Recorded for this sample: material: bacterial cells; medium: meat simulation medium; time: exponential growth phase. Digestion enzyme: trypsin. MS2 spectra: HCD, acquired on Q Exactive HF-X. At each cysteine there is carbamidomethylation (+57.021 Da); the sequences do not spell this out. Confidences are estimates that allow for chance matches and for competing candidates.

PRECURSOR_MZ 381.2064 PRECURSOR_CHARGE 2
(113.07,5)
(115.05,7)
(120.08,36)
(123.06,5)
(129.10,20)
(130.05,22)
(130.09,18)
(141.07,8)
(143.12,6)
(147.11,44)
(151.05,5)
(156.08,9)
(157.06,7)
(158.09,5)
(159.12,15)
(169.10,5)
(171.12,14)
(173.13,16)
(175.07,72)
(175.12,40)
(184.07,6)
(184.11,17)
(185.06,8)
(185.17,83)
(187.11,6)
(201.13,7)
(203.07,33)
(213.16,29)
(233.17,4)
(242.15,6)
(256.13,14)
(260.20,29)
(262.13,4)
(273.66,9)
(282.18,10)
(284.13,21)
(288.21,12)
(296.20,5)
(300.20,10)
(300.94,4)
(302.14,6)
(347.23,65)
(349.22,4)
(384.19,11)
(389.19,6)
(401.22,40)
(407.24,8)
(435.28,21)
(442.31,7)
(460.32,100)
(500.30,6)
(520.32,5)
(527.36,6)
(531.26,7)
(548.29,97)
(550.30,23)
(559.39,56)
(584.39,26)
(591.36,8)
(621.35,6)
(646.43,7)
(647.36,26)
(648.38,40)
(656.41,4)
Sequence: GT(-18.01)ADFLR (40%)
Peak annotations:
- 113.07: a2
- 120.08: Imm-F
- 123.06: b2-H2O
- 141.07: b2
- 158.09: y1-NH3
- 175.12: y1
- 184.11: a3
- 288.21: y2
- 435.28: y3
- 550.30: y4
- 621.35: y5